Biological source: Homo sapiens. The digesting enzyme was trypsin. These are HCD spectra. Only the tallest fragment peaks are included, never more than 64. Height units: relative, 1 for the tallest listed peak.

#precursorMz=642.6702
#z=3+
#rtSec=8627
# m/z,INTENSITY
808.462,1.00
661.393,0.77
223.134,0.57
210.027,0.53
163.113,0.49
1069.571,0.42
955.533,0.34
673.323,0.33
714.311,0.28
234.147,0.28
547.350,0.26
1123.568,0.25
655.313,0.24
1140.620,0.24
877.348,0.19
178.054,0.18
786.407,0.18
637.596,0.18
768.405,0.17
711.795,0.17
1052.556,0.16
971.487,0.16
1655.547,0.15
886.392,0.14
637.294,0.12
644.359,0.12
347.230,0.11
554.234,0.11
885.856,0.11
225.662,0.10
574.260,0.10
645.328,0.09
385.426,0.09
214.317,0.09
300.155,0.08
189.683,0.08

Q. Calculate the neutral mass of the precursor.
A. A neutral mass of 1924.989 Da follows from (m/z − 1.00728) × 3.

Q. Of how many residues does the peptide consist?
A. 19 amino acid residues.

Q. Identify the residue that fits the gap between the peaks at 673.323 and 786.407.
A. Observed difference: 113.084. Matching residue: leucine or isoleucine (L/I). Residue mass: 113.084.

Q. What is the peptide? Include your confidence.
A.
1) AGATSEGVLANFFNSLLSK [secure]

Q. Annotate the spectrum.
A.
  808.462 y7
  661.393 y6
  1069.571 y9
  955.533 y8
  673.323 b8
  234.147 y2
  547.350 y5
  655.313 b8-H2O
  1140.620 y10
  786.407 b9
  1052.556 y9-NH3
  971.487 b11
  347.230 y3
  645.328 a8

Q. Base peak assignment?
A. The m/z 808.462 peak is y7, meaning the last 7 residues (FNSLLSK), charge 1+.

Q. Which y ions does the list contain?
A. y2, y3, y5, y6, y7, y8, y9 and y10.

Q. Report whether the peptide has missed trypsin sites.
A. None were missed.

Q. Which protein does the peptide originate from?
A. Cytoplasmic dynein 1 light intermediate chain 1 (DYNC1LI1, Q9Y6G9), residues 436 to 454.